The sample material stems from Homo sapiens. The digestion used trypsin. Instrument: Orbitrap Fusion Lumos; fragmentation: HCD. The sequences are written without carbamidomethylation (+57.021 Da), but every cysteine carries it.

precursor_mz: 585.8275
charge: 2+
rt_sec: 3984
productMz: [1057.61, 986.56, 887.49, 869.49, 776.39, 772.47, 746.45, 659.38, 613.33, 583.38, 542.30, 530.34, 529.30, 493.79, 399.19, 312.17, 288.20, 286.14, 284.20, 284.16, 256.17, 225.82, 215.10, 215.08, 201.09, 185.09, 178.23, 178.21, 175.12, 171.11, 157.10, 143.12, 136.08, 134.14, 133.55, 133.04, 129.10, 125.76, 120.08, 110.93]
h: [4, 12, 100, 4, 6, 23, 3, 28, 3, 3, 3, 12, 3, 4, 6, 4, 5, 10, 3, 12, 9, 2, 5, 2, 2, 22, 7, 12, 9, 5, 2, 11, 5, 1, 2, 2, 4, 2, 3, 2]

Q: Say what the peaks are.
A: 175.12 [y1], 288.20 [y2], 530.34 [y3], 659.38 [y4], 772.47 [y5], 887.49 [y6], 986.56 [y7], 493.79 [y7^2], 529.30 [y8^2], 185.09 [b2], 284.16 [b3], 399.19 [b4], 869.49 [y6-H2O], 157.10 [a2], 256.17 [a3], 143.12 [int(AV-CO)], 171.11 [int(AV)], 215.10 [int(VD)], 286.14 [int(AVD)]

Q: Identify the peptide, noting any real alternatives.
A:
  (ac)-AAVDLEK(gg)LR | confident, 99%

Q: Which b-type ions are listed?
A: b2, b3 and b4.

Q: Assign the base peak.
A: m/z 887.49: y6, the last 6 residues (DLEKLR), charge 1+.